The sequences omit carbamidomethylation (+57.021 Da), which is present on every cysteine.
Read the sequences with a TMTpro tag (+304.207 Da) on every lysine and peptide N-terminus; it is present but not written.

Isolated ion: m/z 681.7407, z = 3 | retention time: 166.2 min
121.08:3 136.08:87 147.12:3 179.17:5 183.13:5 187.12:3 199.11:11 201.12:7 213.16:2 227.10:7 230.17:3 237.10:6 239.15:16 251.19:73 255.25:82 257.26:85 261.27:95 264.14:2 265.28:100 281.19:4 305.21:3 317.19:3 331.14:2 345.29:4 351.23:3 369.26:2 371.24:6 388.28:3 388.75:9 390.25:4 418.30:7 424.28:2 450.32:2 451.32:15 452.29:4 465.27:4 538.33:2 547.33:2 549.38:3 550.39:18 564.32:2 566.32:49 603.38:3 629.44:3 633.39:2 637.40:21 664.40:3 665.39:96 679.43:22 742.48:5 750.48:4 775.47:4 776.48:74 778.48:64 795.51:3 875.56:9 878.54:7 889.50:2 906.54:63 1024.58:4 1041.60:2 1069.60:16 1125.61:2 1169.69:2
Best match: FNVLQYVVPEVK
Match probability: 0.99
Formula: C85[13C]14H157N17[15N]4O24
Source protein: Eukaryotic translation initiation factor 3 subunit A (EIF3A, A0A061IEX0)
Position in protein: 402-413
Taxon: Cricetulus griseus
Order not fixed by the main ion series: none
Ions assigned:
136.08 → imm. Y
199.11 → internal PE-CO
227.10 → internal PE
305.21 → cleaved tag
388.75 → y4^2
424.28 → a1
451.32 → y1
452.29 → b1
538.33 → a2
550.39 → y2
566.32 → b2
637.40 → a3
665.39 → b3
679.43 → y3
776.48 → y4
778.48 → b4
875.56 → y5
878.54 → a5
889.50 → b5-NH3
906.54 → b5
1041.60 → a6
1069.60 → b6

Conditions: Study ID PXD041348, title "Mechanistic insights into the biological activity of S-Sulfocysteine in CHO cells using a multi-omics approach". Species of origin: Cricetulus griseus. The sample: run type: fraction series; strain: CHO-K1 GS; material: cells; extract: tryptic peptides, high pH reversed-phase fraction; fraction: fraction 4. Cleaved with trypsin. Instrument for these spectra: timsTOF Pro.